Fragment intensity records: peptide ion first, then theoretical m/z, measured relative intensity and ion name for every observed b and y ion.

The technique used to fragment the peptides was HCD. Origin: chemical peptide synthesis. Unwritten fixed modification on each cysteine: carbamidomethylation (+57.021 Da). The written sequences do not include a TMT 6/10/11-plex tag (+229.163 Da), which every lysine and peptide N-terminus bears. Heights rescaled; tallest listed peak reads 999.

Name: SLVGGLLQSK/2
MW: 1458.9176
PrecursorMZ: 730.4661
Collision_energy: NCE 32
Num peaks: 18
317.20 420 b1
376.28 270 y1
430.29 689 b2
463.31 450 y2
529.35 779 b3
586.38 210 b4
591.37 400 y3
643.40 270 b5
704.45 400 y4
756.48 450 b6
817.53 100 y5
869.57 320 b7
874.56 260 y6
931.58 999 y7
997.62 240 b8
1030.65 480 y8
1084.66 100 b9
1143.73 230 y9

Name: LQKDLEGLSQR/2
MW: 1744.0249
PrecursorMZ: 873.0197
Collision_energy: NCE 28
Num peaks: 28
175.12 450 y1
303.18 60 y2
343.25 210 b1
390.21 70 y3
471.31 130 b2
503.29 30 y4
528.84 30 b5++
560.32 579 y5
593.37 140 b6++
621.88 140 b7++
637.87 20 y9++
678.42 160 b8++
689.36 70 y6
701.90 110 y10++
721.93 100 b9++
785.96 160 b10++
802.44 999 y7
828.57 90 b3
917.47 160 y8
943.60 729 b4
1056.68 70 b5
1185.72 250 b6
1242.75 80 b7
1274.73 110 y9
1355.83 70 b8
1402.79 160 y10
1442.86 60 b9
1570.92 320 b10

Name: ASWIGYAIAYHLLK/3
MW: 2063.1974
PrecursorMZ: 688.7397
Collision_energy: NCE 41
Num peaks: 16
301.21 80 b1
370.26 100 y4++
376.28 999 y1
388.24 120 b2
489.36 769 y2
574.32 310 b3
602.44 549 y3
687.40 220 b4
739.50 220 y4
744.42 649 b5
902.57 90 y5
907.49 390 b6
973.60 70 y6
978.52 529 b7
1091.61 110 b8
1162.65 200 b9

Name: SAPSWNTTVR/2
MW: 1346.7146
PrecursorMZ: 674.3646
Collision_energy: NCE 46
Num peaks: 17
175.12 999 y1
274.19 180 y2
317.20 999 b1
375.24 110 y3
388.24 869 b2
476.28 100 y4
485.29 80 b3
572.32 829 b4
590.33 60 y5
758.40 200 b5
776.40 70 y6
863.44 50 y7
872.45 120 b6
960.49 110 y8
973.49 20 b7
1031.53 40 y9
1074.54 10 b8

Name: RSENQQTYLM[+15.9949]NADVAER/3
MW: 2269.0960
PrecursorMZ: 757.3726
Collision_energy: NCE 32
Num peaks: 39
175.12 509 y1
193.64 30 b1++
237.16 20 b2++
301.68 130 b3++
304.16 70 y2
358.70 100 b4++
375.20 170 y3
386.27 40 b1
422.73 230 b5++
461.21 40 y8++
474.27 899 y4
486.76 709 b6++
517.75 50 y9++
537.28 869 b7++
589.29 280 y5
599.28 20 y10++
602.35 40 b3
618.81 999 b8++
660.33 260 y6
675.35 679 b9++
716.39 100 b4
748.87 180 b10++
774.37 729 y7
805.89 80 b11++
841.41 80 b12++
844.45 110 b5
898.93 220 b13++
899.41 370 y15++
921.41 280 y8
948.46 30 b14++
972.51 190 b6
983.98 30 b15++
1034.49 180 y9
1048.50 50 b16++
1073.55 130 b7
1197.56 90 y10
1236.62 160 b8
1298.60 70 y11
1349.70 60 b9

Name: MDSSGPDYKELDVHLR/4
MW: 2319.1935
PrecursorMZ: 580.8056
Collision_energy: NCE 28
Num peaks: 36
175.12 100 y1
213.13 120 y3++
262.67 310 y4++
288.20 100 y2
320.18 90 y5++
361.21 30 b1
376.72 160 y6++
413.59 20 y8+++
425.26 270 y3
441.25 50 y7++
467.94 170 y9+++
476.24 160 b2
524.33 270 y4
538.63 999 y11+++
557.64 500 y12+++
563.27 260 b3
586.65 60 y13+++
615.66 20 y14+++
619.87 539 y8++
639.36 729 y5
650.30 390 b4
678.34 40 b14+++
701.41 340 y9++
707.32 959 b5
716.03 20 b15+++
720.37 230 b9++
752.44 220 y6
758.92 340 y10++
784.89 400 b10++
807.45 350 y11++
835.96 150 y12++
841.43 30 b11++
879.47 20 y13++
881.48 190 y7
898.94 230 b12++
919.40 180 b7

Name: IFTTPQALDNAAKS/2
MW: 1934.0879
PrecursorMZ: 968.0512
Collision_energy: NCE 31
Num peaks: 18
343.25 866 b1
463.31 266 y2
490.32 533 b2
534.34 200 y3
591.37 533 b3
605.38 133 y4
622.35 133 y10++
692.42 999 b4
719.42 599 y5
834.45 200 y6
915.53 599 b13++
917.53 67 b6
947.54 133 y7
988.57 67 b7
1018.57 133 y8
1216.68 133 b9
1243.68 533 y10
1344.73 67 y11